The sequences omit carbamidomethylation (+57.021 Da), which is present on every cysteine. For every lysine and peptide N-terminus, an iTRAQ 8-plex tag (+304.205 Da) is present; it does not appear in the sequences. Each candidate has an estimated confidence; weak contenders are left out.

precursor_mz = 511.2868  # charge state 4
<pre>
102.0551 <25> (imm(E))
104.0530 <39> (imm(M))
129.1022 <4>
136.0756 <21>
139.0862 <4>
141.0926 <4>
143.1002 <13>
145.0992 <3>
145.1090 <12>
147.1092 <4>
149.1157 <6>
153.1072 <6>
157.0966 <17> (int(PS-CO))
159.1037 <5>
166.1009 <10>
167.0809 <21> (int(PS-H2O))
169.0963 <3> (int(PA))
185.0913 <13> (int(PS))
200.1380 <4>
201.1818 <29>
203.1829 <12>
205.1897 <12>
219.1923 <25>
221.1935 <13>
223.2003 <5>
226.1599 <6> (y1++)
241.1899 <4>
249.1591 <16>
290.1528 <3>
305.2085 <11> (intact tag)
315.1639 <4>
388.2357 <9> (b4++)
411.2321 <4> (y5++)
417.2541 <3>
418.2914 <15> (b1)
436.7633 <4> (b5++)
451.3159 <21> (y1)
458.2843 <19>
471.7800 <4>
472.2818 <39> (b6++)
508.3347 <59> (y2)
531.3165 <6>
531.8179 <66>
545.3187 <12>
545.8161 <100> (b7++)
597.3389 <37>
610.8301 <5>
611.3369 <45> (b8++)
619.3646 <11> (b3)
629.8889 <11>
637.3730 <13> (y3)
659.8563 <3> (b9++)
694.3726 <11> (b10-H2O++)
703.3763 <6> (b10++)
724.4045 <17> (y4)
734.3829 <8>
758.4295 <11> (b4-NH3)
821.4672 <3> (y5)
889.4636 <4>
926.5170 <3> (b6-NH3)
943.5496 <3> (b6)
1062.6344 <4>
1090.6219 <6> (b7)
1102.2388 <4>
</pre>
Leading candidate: LSNRPAFMPSEGK
Posterior probability: 0.60
Alternatives: ISNRPAFMPSEGK (prob. 0.35)

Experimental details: The digesting enzyme was trypsin. Instrument = Q Exactive.